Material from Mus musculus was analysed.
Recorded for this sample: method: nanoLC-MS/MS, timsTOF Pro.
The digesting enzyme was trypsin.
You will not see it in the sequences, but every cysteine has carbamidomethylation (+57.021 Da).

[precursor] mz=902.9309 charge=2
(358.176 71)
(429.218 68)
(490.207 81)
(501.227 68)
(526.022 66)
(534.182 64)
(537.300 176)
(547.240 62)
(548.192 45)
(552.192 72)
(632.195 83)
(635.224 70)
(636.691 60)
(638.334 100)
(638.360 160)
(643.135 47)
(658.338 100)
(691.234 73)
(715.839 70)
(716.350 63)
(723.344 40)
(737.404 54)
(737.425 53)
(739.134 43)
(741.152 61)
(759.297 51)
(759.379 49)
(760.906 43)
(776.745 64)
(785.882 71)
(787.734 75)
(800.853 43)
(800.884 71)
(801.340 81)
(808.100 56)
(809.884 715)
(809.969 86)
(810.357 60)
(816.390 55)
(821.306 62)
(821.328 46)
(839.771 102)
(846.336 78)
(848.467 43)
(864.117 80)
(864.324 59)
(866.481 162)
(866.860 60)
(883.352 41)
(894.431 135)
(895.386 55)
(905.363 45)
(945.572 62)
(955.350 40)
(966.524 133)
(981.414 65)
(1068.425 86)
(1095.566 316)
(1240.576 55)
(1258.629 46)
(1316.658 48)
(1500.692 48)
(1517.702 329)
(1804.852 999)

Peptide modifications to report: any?
Yes, the peptide carries deamidation on N5.

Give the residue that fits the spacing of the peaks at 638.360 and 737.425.
The difference is 99.065, which corresponds to valine (V), residue mass 99.068.

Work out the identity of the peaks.
b5: 490.207
y4: 537.300
b6: 547.240
y5: 638.360
y11^2+: 658.338
y12^2+: 715.839
y6: 737.425
y14-H2O^2+: 800.884
y14^2+: 809.884
b8-H2O: 821.328
y7-NH3: 848.467
prec-NH3^2+: 894.431
y8: 966.524
y9: 1095.566
y10: 1258.629
y13-NH3: 1500.692
y13: 1517.702
prec: 1804.852

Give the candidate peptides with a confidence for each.
SVTSN[+0.9840]GYETQVTYNLK
ID confidence: very likely, 95%
Close rivals: none

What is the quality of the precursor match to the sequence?
The theoretical m/z is 902.9336, which gives an error of -3.0 ppm.

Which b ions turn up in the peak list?
b5 and b6.

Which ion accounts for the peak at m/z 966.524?
The peak at m/z 966.524 is y8: the last 8 residues (TQVTYNLK), charge 1+.

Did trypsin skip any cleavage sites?
Missed sites: 0.